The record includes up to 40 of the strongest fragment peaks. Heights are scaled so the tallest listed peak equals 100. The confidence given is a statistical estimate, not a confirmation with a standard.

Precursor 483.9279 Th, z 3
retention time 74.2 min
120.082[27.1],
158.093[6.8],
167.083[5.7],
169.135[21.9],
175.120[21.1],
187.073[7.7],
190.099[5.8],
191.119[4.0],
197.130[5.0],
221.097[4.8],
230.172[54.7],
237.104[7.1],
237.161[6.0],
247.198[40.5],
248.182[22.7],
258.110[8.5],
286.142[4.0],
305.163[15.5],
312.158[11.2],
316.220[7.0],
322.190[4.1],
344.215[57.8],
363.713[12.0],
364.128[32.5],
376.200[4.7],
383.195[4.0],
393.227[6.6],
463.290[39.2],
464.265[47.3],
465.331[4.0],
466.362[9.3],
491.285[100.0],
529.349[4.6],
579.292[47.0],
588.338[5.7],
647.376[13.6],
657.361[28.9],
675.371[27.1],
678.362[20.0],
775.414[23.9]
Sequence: (+229.16)-NFPSPVDAAFR
Conf.: confident, 99%
Modified residues: a TMT 6/10/11-plex tag on the N-terminus
Elemental formula: C64[13C]4H101N16[15N]O18
Monoisotopic mass: 1448.7615 Da
Explained intensity: 80%
Bonds covered: 10 of 10
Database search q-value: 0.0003
Organism: Homo sapiens
Order not shown by the fragments: none
Fragment matches:
b2+	491.285
b1+	344.215
intact tag	230.172
y4+	464.265
y5+	579.292
a2+	463.290
b4-H2O+	657.361
b4+	675.371
imm F	120.082
y7+	775.414
internal PV-CO	169.135
y1+	175.120
y6+	678.362
y2-NH3+	305.163
a4+	647.376
internal PVD	312.158
internal DAA	258.110
internal DA	187.073
a1+	316.220
y1-NH3+	158.093
y3+	393.227
b3+	588.338
internal PV	197.130
y3-NH3+	376.200
y2+	322.190
internal PVDA	383.195
internal VDA	286.142

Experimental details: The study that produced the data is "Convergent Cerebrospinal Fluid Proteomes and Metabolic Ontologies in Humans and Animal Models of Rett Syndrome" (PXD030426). The study's record names Homo sapiens and Rattus norvegicus. Cleavage enzyme: trypsin. Which instrument and fragmentation? Orbitrap Fusion Lumos and HCD.